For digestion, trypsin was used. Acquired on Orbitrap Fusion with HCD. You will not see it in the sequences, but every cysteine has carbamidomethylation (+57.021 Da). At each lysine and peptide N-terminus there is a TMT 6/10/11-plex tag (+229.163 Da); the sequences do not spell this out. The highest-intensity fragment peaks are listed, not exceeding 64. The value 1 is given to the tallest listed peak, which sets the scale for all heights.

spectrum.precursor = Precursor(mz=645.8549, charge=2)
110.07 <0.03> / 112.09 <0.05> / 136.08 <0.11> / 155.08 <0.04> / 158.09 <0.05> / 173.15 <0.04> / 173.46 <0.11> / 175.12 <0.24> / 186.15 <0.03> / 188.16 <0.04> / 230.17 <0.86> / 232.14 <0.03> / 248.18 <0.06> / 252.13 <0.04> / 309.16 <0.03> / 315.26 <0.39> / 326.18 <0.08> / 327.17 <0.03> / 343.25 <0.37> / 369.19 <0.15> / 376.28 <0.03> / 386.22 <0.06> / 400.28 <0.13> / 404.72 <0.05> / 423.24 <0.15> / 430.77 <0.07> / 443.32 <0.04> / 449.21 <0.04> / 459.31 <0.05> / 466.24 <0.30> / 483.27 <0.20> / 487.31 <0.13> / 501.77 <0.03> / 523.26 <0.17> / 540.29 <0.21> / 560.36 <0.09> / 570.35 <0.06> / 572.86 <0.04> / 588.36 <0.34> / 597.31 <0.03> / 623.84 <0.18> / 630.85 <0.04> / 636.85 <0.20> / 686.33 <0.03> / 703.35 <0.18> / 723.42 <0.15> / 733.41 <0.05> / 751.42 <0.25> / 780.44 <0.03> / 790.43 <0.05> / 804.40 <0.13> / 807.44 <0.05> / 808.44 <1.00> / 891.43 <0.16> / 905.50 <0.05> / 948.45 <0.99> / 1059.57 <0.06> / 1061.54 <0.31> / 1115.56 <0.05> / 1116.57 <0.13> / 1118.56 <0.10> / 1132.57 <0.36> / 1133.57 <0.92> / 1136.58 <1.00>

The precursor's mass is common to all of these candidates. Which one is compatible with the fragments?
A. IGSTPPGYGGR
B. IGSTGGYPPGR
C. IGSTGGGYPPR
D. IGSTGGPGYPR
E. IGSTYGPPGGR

Option: E; peptide: IGSTYGPPGGR. How many b and y ions does each candidate match? 12 for A, 12 for B, 10 for C, 10 for D and 17 for E.

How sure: 99%
Ions assigned: b6 (808.44) | y10 (948.45) | cleaved tag (230.17) | a1 (315.26) | b1 (343.25) | b4 (588.36) | y5-NH3 (466.24) | b5 (751.42) | y1 (175.12) | y6 (540.29) | y5 (483.27) | prec-H2O++ (636.85) | y7 (703.35) | y6-NH3 (523.26) | y9 (891.43) | y4-NH3 (369.19) | a5 (723.42) | b3 (487.31) | y8 (804.40) | b2 (400.28) | immonium Y (136.08) | a4 (560.36) | b9 (1059.57) | b4-H2O (570.35) | y4 (386.22) | b7 (905.50) | y1-NH3 (158.09) | immonium R-NH3 (112.09) | b6-H2O (790.43) | a3 (459.31) | b5-H2O (733.41) | internal GPP (252.13) | internal GP (155.08) | a6 (780.44) | y2 (232.14) | internal GPPG (309.16) | y7-NH3 (686.33)